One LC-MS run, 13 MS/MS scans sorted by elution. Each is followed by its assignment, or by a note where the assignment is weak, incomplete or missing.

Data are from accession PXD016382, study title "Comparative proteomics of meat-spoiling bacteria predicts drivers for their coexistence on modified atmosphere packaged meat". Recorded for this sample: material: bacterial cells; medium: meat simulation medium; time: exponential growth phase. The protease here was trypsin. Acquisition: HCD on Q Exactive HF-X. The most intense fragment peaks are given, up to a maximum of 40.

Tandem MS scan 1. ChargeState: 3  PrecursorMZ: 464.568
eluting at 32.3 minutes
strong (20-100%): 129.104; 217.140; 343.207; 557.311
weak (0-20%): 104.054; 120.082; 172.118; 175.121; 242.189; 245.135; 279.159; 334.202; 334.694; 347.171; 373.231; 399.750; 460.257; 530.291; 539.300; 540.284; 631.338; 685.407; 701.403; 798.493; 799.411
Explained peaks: 175.121 is y1 | 530.291 is y4 | 631.338 is y5 | 347.171 is a3 | 104.054 is M immonium | 120.082 is F immonium
Likeliest peptide: MKDVDATTFAHR (very likely, 90%)
Modified residues: none; Order taken from the database: M1-T7, F9-H11

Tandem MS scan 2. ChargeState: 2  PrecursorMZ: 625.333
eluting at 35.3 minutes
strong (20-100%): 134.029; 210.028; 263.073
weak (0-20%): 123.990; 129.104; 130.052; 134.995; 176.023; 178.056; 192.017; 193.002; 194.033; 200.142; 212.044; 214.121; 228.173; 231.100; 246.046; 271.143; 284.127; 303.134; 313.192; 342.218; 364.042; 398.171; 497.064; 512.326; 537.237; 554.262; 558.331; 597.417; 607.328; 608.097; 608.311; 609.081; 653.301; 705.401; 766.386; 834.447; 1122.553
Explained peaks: 558.331 is y5 | 705.401 is y6 | 834.447 is y7 | 303.134 is b4
Likeliest peptide: SSAGIEFPADKK (likely, 70%)

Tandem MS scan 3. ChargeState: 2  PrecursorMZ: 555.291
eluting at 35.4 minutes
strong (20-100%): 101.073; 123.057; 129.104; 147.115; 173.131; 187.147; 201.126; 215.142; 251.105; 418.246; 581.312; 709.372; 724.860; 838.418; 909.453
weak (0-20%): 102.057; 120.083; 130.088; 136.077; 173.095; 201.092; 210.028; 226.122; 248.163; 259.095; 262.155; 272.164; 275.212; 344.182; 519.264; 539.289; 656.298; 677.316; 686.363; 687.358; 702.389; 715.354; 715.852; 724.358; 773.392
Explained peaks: 262.155 is y2 | 418.246 is y4 | 581.312 is y5 | 709.372 is y6 | 838.418 is y7 | 909.453 is y8 | 201.126 is b2 | 272.164 is b3 | 173.131 is a2 | 101.073 is Q immonium | 102.057 is E immonium | 136.077 is Y immonium
Likeliest peptide: SLAEQYGVSR (near certain, 99%)
Modified residues: none; Order taken from the database: S1-L2, G7-V8, S9-R10

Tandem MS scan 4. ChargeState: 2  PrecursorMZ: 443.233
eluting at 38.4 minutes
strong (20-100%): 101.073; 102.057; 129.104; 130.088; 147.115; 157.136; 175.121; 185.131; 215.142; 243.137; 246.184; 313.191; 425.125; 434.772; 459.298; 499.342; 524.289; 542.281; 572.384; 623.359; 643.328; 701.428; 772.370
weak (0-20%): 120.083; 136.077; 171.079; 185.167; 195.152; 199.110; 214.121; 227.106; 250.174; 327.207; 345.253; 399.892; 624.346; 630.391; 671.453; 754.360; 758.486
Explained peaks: 175.121 is y1 | 542.281 is y4 | 643.328 is y5 | 772.370 is y6 | 243.137 is b2 | 754.360 is y6-18 | 215.142 is a2 | 102.057 is E immonium | 120.083 is F immonium | 136.077 is Y immonium
Likeliest peptide: LETGFYR (likely, 75%)
Apparently also in the isolation window: QSVINVVK [z=2] - 147.115 is y1 | 246.184 is y2 | 345.253 is y3 | 459.298 is y4 | 572.384 is y5 | 671.453 is y6 | 758.486 is y7

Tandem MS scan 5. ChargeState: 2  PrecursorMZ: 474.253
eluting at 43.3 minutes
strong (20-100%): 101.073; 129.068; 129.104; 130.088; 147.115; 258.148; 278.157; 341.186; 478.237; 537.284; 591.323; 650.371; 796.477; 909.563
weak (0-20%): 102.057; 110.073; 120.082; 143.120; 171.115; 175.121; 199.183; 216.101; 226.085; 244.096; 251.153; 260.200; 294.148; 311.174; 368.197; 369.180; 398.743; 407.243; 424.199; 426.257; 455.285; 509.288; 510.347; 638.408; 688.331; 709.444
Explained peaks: 147.115 is y1 | 278.157 is y2 | 478.237 is y4 | 591.323 is y5 | 244.096 is b2 | 129.104 is y1-18 | 130.088 is y1-17 | 226.085 is b2-18 | 102.057 is a1 | 216.101 is a2
Likeliest peptide: ENIIAEMK (very likely, 90%)
Modified residues: none; Order taken from the database: E1-N2, A5-E6
Apparently also in the isolation window: GAQSGLISAQHILK [z=3] - 129.068 is b2 | 260.200 is y2 | 510.347 is y4 | 638.408 is y5 | 709.444 is y6 | 796.477 is y7 | 909.563 is y8

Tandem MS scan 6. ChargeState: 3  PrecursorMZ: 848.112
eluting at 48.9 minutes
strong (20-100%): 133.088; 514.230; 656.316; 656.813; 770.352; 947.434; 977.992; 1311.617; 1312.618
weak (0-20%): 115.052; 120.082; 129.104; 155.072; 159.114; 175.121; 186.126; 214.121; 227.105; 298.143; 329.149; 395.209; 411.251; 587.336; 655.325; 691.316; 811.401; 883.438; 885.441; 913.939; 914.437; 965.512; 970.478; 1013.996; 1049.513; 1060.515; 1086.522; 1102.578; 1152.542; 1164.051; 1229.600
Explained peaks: no assignments
Likeliest peptide: unidentified

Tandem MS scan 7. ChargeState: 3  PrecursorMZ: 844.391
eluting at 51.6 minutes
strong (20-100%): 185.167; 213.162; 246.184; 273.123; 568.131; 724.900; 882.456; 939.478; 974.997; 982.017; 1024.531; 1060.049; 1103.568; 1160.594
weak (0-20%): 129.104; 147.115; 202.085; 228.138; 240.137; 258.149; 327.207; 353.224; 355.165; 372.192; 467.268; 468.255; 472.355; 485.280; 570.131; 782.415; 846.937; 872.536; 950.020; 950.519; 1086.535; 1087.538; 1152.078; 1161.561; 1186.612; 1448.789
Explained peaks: no assignments
Likeliest peptide: unassigned

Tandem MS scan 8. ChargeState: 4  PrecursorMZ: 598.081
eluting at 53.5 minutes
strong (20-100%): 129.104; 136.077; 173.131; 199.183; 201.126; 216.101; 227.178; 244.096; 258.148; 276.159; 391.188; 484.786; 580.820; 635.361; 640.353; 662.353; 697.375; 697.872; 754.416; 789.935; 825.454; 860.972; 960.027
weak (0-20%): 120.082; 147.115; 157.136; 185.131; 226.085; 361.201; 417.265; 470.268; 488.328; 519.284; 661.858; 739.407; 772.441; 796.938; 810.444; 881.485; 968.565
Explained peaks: no assignments
Likeliest peptide: no confident match

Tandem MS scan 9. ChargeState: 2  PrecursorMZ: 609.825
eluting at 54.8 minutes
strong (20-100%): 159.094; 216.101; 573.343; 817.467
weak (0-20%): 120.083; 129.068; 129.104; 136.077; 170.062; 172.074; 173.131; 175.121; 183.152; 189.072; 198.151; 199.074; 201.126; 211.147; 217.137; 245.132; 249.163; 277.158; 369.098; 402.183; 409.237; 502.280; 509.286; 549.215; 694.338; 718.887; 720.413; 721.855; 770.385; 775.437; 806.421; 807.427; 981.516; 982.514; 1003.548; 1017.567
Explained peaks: no assignments
Likeliest peptide: none found

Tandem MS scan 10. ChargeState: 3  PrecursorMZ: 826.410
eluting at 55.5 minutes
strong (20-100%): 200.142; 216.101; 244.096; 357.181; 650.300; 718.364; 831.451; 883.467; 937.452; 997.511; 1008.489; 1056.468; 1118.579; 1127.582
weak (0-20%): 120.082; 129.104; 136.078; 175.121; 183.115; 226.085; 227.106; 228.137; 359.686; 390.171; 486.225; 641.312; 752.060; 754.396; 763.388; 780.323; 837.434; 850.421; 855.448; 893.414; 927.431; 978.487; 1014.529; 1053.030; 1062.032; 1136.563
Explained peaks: 175.121 is y1 | 650.300 is y5 | 763.388 is y6 | 850.421 is y7 | 937.452 is y8 | 1008.489 is y9 | 927.431 is b8
Likeliest peptide: WGKDEPDVLNDSIASSLSEMQR (very likely, 90%)
Modified residues: none; From protein: histidine kinase (KII88_01640, A0AB35FX45); Order taken from the database: W1-V8, L9-I13, S18-Q21
Apparently also in the isolation window: AFHDGLLTLQDESAM[+15.9949]LPVESMR [z=3] - 641.312 is b6 | 718.364 is y6 | 754.396 is b7 | 831.451 is y7 | 855.448 is b8 | 978.487 is y8 | 1136.563 is y10

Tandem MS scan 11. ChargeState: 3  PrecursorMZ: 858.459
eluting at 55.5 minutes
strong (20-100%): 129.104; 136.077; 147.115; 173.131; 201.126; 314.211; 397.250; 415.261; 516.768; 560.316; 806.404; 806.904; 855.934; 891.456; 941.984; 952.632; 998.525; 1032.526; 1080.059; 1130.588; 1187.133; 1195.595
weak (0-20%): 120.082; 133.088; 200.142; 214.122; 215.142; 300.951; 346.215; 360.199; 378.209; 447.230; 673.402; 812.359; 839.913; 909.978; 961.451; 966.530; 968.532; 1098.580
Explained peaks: 147.115 is y1 | 346.215 is y3 | 1032.526 is y9 | 516.768 is y9^2 | 1195.595 is y10 | 806.404 is y14^2 | 855.934 is y15^2 | 891.456 is y16^2 | 941.984 is y17^2 | 998.525 is y18^2 | 1080.059 is y19^2 | 1130.588 is y20^2 | 1187.133 is y21^2 | 201.126 is b2 | 314.211 is b3 | 415.261 is b4 | 129.104 is y1-18 | 968.532 is y9-64 | 909.978 is y17-64^2 | 966.530 is y18-64^2 | 1098.580 is y20-64^2 | 397.250 is b4-18 | 560.316 is b5-18 | 673.402 is b6-18 | 173.131 is a2 | 215.142 is internal LT | 360.199 is internal LTY-18 | 378.209 is internal LTY | 136.077 is Y immonium | 806.904 is y14^2+i
Likeliest peptide: SLLTYLTAVSSNKYPSQQM[+15.9949]VAQK (near certain, 99%)
Modified residues: oxidation on M19; Order taken from the database: S1-L2, S10-K13, P15-V20, A21-Q22

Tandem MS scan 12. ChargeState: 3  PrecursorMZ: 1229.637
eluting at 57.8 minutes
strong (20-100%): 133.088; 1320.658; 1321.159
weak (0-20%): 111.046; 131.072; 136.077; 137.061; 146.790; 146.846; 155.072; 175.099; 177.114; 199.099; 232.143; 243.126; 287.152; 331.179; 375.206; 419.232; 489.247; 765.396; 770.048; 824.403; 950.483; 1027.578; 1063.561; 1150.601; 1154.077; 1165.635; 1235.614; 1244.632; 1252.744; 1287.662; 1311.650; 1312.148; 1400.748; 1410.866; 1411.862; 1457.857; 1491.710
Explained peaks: no assignments
Likeliest peptide: unassigned

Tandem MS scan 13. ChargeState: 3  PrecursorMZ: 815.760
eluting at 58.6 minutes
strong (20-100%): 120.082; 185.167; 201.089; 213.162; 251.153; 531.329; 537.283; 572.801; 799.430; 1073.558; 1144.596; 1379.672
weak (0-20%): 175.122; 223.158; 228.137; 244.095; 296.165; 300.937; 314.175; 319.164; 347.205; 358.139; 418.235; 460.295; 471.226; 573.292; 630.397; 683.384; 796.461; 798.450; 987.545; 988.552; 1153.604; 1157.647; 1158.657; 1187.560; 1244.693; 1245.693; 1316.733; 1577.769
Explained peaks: no assignments
Likeliest peptide: none found